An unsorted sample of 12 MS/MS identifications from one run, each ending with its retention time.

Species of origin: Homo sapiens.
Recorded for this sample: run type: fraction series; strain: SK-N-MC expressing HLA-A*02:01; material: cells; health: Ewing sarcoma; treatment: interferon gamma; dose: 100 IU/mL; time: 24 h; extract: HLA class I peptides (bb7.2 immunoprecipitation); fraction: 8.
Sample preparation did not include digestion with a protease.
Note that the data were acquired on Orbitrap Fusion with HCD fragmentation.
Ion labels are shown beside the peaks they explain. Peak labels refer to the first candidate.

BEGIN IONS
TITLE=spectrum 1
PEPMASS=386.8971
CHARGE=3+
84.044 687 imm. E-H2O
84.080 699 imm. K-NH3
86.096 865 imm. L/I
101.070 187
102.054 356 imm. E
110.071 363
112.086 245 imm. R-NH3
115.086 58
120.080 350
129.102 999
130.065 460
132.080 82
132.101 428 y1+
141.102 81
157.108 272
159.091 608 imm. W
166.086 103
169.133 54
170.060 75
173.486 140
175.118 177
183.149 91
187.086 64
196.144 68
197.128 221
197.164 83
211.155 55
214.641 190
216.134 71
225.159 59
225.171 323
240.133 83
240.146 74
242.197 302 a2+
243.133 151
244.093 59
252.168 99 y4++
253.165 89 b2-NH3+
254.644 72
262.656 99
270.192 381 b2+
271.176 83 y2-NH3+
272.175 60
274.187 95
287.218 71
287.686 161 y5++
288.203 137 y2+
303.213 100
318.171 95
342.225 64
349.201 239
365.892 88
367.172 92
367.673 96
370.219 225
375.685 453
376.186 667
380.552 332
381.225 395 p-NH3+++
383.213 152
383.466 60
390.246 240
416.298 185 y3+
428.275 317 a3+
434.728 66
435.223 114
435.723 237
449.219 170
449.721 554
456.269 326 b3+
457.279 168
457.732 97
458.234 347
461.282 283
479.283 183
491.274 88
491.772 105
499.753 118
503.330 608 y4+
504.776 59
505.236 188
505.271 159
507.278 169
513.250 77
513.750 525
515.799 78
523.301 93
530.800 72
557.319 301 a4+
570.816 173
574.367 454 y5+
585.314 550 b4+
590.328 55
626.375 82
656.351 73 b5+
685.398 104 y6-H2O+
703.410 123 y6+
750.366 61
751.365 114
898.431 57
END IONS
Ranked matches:
1. RLWEASKRL: 99%
Elution time: 39.9 minutes

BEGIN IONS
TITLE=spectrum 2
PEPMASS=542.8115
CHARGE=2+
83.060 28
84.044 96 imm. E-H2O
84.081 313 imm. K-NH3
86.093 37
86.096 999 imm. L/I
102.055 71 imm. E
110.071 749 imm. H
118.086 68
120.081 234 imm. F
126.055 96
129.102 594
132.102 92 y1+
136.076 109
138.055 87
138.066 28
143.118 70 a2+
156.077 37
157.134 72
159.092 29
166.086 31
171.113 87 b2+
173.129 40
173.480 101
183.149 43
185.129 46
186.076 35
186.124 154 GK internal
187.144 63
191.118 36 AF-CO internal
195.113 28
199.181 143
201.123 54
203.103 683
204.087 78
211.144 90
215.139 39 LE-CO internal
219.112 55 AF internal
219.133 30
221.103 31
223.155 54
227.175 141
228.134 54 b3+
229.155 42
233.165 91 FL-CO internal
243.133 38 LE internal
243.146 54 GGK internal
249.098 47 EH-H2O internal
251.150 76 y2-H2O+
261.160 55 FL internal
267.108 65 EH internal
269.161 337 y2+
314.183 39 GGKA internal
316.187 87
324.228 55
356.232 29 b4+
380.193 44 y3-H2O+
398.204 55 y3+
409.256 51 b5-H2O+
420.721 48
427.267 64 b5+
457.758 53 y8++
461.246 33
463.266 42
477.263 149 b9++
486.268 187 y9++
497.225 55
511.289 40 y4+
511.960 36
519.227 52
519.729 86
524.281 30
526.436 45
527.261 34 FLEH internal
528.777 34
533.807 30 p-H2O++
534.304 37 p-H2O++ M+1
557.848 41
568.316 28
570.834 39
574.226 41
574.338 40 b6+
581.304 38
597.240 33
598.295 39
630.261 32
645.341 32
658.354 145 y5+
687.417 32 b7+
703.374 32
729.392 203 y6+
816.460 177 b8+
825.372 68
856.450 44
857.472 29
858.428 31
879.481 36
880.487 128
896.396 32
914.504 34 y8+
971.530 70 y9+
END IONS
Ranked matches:
1. LGGKAFLEHL: 99%
Elution time: 66.5 minutes

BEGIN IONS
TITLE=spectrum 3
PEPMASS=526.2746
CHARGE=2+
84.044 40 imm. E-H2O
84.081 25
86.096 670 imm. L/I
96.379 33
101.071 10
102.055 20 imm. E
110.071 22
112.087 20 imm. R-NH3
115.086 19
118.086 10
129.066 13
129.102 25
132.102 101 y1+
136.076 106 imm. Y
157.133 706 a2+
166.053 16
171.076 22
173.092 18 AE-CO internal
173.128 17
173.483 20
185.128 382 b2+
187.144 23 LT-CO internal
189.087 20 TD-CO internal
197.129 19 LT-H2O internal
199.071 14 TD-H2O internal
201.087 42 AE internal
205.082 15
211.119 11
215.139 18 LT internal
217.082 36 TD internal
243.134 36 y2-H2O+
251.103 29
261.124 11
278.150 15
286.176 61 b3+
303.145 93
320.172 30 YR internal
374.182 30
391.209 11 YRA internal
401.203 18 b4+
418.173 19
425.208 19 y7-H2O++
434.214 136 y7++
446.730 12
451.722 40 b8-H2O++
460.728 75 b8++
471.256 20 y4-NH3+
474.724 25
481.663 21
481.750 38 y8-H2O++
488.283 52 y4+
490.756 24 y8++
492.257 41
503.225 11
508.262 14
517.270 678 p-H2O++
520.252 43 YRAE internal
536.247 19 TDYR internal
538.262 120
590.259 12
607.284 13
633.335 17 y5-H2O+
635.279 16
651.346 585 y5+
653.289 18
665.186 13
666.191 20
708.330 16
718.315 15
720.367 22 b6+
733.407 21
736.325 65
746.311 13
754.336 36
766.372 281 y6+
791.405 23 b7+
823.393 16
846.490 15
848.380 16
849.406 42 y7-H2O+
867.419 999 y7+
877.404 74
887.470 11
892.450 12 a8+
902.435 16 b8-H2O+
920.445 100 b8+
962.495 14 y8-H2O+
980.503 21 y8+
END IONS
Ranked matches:
1. ALTDYRAEL: 99%
Elution time: 58.7 minutes

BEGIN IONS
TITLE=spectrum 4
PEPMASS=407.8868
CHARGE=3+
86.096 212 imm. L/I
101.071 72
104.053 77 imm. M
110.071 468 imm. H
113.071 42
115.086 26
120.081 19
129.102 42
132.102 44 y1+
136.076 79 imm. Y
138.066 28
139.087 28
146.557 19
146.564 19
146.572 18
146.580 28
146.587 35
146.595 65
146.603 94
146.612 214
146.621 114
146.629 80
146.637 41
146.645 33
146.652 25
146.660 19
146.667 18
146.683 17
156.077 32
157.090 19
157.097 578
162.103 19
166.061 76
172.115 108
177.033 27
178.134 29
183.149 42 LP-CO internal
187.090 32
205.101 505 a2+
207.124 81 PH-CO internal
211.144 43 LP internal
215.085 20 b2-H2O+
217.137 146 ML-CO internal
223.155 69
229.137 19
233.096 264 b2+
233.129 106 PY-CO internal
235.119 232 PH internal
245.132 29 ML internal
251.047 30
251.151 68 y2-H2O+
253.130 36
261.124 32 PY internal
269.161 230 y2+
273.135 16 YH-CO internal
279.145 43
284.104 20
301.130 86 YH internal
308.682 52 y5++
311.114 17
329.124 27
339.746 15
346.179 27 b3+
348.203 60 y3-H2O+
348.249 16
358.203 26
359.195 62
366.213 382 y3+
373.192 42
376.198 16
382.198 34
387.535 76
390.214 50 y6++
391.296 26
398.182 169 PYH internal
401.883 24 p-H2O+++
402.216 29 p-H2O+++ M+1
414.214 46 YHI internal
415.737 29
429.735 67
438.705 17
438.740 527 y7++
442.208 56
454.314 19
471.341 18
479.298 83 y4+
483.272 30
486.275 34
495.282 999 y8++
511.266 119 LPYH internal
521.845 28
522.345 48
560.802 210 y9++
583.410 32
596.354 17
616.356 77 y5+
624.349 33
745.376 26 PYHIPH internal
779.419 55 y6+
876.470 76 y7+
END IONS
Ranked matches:
1. TMLPYHIPHL: 99%
Elution time: 71.0 minutes

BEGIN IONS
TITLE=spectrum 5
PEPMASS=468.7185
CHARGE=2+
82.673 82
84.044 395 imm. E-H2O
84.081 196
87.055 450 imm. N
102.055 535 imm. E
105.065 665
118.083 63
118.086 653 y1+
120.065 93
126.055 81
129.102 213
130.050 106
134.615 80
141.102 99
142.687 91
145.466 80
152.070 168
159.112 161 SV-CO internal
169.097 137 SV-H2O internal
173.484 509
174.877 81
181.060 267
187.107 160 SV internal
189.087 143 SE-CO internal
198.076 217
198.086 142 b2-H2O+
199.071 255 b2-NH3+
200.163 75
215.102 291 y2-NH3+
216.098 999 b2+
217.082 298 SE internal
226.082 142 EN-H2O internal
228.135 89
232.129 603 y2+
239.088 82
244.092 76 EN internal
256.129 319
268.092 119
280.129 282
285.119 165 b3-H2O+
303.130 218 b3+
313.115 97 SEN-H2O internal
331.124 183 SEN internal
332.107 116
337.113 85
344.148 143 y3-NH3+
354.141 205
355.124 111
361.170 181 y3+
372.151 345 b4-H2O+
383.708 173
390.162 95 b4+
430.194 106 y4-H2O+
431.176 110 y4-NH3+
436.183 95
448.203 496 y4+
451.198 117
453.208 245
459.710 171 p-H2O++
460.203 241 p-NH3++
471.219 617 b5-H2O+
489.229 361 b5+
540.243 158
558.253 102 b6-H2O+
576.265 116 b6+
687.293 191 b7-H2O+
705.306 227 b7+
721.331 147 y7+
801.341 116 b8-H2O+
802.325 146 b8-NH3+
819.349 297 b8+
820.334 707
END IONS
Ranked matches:
1. SQSSVSENV: 99%
Elution time: 29.0 minutes

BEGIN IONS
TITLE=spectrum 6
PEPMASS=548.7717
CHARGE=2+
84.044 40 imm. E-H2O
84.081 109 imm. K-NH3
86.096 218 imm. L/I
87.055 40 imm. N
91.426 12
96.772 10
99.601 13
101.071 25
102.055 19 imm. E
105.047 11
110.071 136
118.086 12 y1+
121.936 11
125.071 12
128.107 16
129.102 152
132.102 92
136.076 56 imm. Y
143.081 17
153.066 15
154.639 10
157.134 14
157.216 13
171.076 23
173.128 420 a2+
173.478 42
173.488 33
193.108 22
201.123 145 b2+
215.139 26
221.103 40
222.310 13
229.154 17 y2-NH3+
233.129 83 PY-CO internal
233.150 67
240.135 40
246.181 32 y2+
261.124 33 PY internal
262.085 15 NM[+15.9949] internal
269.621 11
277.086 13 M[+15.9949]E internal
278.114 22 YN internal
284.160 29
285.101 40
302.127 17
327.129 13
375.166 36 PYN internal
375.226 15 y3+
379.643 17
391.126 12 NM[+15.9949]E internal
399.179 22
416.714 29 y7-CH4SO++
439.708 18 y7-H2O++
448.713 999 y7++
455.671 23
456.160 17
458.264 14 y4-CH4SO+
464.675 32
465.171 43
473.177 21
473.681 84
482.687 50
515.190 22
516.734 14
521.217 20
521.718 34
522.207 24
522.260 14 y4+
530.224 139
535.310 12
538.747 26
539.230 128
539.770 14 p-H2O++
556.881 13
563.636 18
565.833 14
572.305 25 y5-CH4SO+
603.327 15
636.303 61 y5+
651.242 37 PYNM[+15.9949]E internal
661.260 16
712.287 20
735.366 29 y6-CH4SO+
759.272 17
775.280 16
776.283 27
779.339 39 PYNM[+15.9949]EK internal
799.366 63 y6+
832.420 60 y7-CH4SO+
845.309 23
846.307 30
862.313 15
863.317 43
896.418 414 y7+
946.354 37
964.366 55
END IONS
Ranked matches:
1. SLPYNM[+15.9949]EKV: 99%
Elution time: 39.2 minutes

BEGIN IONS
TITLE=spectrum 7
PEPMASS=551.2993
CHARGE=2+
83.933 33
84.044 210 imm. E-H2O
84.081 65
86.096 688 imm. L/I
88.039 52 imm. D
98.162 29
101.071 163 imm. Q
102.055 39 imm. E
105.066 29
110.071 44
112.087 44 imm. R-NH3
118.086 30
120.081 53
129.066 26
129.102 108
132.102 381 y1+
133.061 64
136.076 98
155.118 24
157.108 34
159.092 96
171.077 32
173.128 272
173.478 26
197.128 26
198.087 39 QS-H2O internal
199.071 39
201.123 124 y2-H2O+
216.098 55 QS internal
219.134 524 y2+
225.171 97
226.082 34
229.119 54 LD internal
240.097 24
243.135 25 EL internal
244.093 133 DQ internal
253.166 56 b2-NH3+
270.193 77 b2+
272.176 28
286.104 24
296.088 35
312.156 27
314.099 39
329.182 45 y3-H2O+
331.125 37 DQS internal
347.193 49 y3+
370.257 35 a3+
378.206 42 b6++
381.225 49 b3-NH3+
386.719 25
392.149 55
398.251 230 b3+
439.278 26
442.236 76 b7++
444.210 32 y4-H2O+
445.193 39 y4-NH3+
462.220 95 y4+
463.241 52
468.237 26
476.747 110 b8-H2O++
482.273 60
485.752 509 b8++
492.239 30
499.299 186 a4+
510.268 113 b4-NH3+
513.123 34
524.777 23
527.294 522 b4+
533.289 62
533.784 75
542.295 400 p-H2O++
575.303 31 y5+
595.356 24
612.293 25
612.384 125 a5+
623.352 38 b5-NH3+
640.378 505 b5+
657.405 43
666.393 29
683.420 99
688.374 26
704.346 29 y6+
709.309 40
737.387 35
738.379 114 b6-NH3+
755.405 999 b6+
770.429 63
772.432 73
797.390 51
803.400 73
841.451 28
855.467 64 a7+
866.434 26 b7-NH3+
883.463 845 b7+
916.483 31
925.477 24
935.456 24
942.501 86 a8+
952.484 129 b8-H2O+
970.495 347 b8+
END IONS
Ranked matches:
1. RLQELDQSL: 99%
Elution time: 52.9 minutes

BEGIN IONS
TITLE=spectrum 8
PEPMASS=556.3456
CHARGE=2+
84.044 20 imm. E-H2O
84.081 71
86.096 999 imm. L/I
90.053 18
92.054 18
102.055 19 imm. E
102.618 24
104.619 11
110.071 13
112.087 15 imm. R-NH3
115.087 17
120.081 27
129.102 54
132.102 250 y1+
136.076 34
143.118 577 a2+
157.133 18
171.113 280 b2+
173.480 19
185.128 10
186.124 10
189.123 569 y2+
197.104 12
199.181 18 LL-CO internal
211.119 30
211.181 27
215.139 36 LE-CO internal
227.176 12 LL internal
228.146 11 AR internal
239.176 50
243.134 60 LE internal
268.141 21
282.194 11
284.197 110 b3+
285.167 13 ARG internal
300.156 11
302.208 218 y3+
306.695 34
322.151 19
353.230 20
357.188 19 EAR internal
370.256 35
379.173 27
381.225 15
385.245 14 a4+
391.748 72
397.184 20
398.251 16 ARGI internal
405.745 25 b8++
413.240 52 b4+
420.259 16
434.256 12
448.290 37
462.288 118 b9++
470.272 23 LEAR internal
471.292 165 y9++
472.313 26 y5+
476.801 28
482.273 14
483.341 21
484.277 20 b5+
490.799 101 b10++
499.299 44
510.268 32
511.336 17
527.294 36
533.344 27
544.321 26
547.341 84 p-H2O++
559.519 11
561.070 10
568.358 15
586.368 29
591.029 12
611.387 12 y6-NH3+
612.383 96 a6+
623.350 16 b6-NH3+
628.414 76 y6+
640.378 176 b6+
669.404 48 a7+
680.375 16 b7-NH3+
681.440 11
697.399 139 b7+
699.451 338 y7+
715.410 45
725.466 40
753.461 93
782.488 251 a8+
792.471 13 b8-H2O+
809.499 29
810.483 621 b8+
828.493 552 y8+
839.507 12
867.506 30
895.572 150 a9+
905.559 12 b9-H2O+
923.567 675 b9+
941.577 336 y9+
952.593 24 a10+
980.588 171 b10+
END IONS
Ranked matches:
1. GLLEARGILGL: 99%
Elution time: 91.2 minutes

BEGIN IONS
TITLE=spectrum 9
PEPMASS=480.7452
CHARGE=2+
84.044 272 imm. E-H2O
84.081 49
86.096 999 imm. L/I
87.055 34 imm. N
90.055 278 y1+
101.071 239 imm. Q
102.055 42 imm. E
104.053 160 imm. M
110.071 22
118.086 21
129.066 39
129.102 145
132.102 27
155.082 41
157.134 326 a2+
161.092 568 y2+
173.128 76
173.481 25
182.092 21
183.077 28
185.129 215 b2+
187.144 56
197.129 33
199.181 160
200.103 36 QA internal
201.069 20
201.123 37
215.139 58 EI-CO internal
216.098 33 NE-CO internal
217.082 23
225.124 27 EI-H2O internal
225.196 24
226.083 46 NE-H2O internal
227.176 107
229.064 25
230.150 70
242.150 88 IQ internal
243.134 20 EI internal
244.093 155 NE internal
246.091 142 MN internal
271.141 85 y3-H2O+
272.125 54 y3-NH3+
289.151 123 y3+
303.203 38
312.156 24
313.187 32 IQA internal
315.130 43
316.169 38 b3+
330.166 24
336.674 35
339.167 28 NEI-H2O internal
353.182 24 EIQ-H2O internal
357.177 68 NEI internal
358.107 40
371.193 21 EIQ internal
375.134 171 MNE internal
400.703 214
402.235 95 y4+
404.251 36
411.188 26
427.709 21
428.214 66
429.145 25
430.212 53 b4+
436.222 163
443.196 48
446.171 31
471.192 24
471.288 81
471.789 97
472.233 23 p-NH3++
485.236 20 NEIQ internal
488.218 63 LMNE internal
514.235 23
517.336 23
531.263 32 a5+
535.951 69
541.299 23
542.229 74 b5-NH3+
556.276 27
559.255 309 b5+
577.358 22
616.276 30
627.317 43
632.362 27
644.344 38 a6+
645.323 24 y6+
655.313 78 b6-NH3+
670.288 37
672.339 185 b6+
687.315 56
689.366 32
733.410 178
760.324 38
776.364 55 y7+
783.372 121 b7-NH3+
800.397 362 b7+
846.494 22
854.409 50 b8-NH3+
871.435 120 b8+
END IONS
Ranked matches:
1. ALMNEIQAA: 99%
Probable co-eluting peptide: ILTDITKGV/2 at m/z 480.29, with 118.09 y1+; 227.18 b2+; 303.20 y3+; 404.25 y4+; 517.34 y5+; 632.36 y6+; 733.41 y7+; 846.49 y8+
Elution time: 64.5 minutes

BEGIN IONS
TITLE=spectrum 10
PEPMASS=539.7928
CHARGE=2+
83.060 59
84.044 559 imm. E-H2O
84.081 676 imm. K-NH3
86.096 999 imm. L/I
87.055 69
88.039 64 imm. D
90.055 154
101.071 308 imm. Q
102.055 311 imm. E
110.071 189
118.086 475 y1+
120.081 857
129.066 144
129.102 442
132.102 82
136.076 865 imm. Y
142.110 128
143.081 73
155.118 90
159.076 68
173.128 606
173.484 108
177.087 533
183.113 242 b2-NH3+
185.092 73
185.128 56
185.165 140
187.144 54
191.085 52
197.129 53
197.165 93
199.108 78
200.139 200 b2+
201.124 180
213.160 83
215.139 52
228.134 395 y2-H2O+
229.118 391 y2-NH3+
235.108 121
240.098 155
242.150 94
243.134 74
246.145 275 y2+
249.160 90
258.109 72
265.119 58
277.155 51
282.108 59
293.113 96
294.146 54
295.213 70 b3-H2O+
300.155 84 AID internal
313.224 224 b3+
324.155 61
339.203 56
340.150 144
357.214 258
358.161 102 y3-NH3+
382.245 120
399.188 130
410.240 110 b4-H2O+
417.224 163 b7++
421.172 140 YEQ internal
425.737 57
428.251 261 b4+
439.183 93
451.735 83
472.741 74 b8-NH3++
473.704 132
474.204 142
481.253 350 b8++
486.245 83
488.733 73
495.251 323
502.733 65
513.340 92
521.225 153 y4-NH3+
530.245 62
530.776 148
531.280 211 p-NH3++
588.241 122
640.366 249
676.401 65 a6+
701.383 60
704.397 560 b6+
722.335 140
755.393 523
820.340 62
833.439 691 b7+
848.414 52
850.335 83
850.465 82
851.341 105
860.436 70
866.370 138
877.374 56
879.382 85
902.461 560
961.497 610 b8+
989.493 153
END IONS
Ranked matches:
1. KAIDIYEQV: 99%
Elution time: 56.6 minutes

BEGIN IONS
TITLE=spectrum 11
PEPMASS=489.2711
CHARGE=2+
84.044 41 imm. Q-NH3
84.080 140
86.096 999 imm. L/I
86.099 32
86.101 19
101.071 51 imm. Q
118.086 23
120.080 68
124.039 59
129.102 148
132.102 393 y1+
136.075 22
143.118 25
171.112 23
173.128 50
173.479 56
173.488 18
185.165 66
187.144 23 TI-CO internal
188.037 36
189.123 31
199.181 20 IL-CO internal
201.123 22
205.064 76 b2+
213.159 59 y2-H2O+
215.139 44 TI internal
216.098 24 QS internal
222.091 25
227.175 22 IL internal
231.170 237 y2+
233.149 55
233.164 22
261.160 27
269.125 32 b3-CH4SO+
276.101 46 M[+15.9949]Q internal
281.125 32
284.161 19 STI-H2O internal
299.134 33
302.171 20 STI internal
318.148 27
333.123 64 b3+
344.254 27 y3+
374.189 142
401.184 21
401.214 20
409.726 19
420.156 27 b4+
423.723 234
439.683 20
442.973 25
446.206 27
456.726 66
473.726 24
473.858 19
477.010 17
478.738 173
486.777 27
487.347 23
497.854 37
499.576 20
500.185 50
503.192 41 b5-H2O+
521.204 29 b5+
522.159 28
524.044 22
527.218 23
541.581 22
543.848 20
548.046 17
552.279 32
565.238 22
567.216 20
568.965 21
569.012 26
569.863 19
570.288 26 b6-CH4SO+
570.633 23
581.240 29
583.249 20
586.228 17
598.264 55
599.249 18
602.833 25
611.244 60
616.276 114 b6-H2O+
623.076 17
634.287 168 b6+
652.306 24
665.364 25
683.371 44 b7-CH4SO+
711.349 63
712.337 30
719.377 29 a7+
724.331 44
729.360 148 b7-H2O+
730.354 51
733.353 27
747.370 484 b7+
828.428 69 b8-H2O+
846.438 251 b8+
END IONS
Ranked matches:
1. GM[+15.9949]QSTILVL: 99%
Elution time: 83.0 minutes

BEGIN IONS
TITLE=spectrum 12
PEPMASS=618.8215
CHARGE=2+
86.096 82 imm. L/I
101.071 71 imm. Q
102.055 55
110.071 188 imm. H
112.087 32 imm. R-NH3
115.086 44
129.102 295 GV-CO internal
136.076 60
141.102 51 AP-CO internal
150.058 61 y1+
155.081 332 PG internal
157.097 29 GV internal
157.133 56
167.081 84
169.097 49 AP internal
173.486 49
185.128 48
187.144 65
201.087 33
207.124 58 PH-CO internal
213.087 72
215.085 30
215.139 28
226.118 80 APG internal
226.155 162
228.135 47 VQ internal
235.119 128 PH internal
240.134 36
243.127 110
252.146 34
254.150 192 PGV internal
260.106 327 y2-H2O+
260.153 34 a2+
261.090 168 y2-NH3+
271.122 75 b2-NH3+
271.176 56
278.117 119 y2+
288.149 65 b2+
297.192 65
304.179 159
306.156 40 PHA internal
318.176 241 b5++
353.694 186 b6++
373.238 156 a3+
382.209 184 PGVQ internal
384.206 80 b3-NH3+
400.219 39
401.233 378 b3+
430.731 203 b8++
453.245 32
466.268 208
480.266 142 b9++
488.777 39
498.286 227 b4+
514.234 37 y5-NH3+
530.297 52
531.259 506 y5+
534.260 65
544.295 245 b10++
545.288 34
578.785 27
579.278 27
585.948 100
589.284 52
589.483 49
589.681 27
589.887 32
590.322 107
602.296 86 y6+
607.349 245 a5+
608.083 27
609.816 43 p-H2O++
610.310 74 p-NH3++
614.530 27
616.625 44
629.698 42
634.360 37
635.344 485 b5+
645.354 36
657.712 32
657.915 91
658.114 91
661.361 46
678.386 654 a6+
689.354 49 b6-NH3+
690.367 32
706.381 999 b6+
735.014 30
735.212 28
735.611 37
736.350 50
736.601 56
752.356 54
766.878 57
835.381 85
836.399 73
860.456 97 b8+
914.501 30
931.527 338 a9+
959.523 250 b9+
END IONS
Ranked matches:
1. RMLPHAPGVQM: 99%
Elution time: 49.9 minutes